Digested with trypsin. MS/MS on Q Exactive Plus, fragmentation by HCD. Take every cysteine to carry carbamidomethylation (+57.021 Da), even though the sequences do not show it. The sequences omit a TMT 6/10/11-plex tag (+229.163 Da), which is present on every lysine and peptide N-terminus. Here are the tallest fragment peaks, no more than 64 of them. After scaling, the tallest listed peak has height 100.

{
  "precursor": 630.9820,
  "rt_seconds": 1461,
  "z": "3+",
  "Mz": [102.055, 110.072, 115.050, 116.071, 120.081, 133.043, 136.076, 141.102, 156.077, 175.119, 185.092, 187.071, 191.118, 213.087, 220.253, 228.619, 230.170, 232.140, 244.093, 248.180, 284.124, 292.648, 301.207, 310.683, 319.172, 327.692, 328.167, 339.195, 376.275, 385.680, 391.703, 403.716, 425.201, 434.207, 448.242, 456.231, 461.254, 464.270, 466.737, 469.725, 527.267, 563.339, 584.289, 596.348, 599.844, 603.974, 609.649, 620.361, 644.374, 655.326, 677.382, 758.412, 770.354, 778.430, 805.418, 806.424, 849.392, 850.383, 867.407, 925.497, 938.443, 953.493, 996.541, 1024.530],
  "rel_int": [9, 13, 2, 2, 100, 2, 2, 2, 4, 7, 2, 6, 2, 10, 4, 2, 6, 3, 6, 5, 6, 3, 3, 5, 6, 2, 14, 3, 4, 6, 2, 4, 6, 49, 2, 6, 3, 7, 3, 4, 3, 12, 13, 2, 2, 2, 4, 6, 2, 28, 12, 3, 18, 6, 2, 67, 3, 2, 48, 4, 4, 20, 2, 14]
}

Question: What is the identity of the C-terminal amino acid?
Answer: R (arginine).

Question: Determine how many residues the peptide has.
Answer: 17 residues.

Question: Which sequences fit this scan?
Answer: AYVGGEFAPN(deam)AGAHSGR
Confidence: confident, 99%

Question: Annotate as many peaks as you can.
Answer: imm(E) = 102.055 | imm(H) = 110.072 | int. GG = 115.050 | imm(F) = 120.081 | imm(Y) = 136.076 | y1 = 175.119 | int. PN(deam)-CO = 185.092 | int. GE = 187.071 | int. PN(deam) = 213.087 | y4(2+) = 228.619 | tag ion = 230.170 | y2 = 232.140 | int. GGE = 244.093 | int. APN(deam) = 284.124 | y6(2+) = 292.648 | b1 = 301.207 | y3 = 319.172 | y7(2+) = 328.167 | y8(2+) = 385.680 | y9-H2O(2+) = 425.201 | y9(2+) = 434.207 | y4 = 456.231 | b2 = 464.270 | y10(2+) = 469.725 | y5 = 527.267 | b3 = 563.339 | y6 = 584.289 | b4 = 620.361 | y7 = 655.326 | b5 = 677.382 | y8 = 770.354 | a6 = 778.430 | b6 = 806.424 | y9-H2O = 849.392 | y9-NH3 = 850.383 | y9 = 867.407 | a7 = 925.497 | y10 = 938.443 | b7 = 953.493 | a8 = 996.541 | b8 = 1024.530

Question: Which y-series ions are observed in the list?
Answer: y1, y2, y3, y4, y5, y6, y7, y8, y9 and y10.

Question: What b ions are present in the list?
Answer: b1, b2, b3, b4, b5, b6, b7 and b8.

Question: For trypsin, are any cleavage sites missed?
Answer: It has none.

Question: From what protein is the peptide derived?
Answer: Dissimilatory-type sulfite reductase subunit alpha (dsrA, A0A6P1ZMT0), residues 253 to 269.